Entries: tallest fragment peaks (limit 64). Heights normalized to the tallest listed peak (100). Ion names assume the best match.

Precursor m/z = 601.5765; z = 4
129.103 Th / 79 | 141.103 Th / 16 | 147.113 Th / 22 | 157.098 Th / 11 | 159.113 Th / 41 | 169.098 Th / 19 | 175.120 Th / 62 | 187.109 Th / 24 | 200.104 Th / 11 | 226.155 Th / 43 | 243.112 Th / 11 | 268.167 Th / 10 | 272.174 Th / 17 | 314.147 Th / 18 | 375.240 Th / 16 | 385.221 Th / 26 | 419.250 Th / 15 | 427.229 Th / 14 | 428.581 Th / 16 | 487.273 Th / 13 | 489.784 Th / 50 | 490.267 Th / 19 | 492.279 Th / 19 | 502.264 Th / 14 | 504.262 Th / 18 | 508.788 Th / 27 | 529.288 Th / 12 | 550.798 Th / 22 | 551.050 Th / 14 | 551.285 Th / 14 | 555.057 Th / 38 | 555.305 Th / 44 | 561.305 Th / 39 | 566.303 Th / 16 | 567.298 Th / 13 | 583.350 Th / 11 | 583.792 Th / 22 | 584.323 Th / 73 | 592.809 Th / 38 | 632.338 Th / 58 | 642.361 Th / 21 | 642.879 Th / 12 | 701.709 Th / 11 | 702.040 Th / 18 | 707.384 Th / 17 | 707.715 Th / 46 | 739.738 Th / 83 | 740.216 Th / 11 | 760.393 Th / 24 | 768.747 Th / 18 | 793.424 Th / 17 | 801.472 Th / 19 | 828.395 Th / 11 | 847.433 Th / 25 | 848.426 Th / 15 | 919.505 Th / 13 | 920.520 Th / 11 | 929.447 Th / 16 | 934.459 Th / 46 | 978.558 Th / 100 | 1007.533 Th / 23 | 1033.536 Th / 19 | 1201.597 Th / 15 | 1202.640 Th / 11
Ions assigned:
175.12 y1 +R
375.24 y3 +SL
490.27 y4 +D
561.31 y5 +A
632.34 y6 +A
760.39 y7 +Q
847.43 y8 +S
934.46 y9 +S
1033.54 y10 +V
707.38 y21^3+
739.74 y22^3+ +P
555.06 y22^4+
768.75 y23^3+ +S
187.11 b2 +VS
592.81 y12-17^2+
169.10 b2-18
529.29 b11-17^2+
159.11 a2
268.17 internal PAV
555.31 y22^4+ isotope
Call: VSPPQRPGASPKPAVSSQAADSLR (prob. 0.99)
PTMs: none | Molecular formula: C102H171N33O34 | Monoisotopic mass: 2402.2666 Da | Share of listed intensity explained: 40% | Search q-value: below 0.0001 | Protein's organism: Acididesulfobacillus acetoxydans | Residues the ladder does not order: P4-A14, S22-L23

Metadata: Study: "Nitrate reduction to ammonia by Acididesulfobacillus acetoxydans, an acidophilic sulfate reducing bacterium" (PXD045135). Biological source: Acididesulfobacillus acetoxydans. The sample: strain: DSM 29876; material: cells; medium: anoxic basal medium with glycerol and yeast extract; time: mid-exponential phase; treatment: nitrate as electron acceptor (20 mM nitrate). The protease used was trypsin. The mass spectrometer used was Orbitrap Exploris 480, with HCD as the fragmentation method.